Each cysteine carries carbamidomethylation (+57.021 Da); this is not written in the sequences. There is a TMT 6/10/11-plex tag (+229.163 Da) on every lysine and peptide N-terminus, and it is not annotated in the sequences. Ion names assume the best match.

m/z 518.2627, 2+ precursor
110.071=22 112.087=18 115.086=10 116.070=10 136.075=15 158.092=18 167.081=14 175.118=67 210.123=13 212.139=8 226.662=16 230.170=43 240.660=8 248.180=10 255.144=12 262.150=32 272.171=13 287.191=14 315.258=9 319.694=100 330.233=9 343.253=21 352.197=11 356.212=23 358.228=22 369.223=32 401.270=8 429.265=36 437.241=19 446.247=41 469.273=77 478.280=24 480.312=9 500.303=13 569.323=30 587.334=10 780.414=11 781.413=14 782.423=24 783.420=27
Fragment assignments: y1 +R (175.118) | y2 +P (272.171) | y3 +P (369.223) | b1 +G (287.191) | b2 +A (358.228) | b3 +A (429.265) | b4 +A (500.303) | y1-NH3 (158.092) | y2-NH3 (255.144) | y3-NH3 (352.197) | b5-H3PO4 (569.323) | a2 (330.233) | a3 (401.270) | precursor-H3PO4^2+ (469.273) | R-NH3 immonium (112.087) | intact tag (230.170)
Call: GAAAS[+79.9663]PPR (near certain, 99%)
Elemental formula: C38[13C]4H72N12[15N]O15P; Precursor error: -0.4 ppm; Explained intensity: 46%; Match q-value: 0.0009; Observed mass: 1034.511 Da; Residues the ladder does not order: none

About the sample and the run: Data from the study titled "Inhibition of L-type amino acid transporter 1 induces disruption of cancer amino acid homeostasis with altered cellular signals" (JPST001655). In terms of species, the sample is from Homo sapiens. The sample: material: biliary tract cancer cells; strain: KKU-100; time: 15 min; extract: Fe(III)-IMAC phosphopeptide enrichment. The peptides result from digestion with trypsin. Acquisition instrument: Q Exactive.